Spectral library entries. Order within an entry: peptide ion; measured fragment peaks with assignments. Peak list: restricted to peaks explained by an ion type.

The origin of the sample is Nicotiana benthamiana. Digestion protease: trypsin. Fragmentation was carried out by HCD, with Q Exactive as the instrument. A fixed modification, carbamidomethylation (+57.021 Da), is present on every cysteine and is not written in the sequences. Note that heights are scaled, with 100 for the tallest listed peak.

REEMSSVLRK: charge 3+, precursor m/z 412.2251
286.149 15 b2
387.198 18 a3
415.192 100 b3
416.297 56 y3
515.366 30 y4
546.231 40 b4
602.398 48 y5
615.253 18 b5-H2O
633.262 16 b5
689.431 35 y6
692.306 16 a6
702.288 15 b6-H2O
720.297 26 b6
How sure: 99%

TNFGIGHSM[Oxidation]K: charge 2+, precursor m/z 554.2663
216.097 100 b2
381.180 15 y3
446.720 23 y8²⁺
511.263 25 y5-CH4SO
518.244 14 y4
545.261 14 precursor-H2O²⁺
575.259 42 y5
681.369 36 y7-CH4SO
745.367 51 y7
828.437 34 y8-CH4SO
892.438 39 y8
How sure: 99%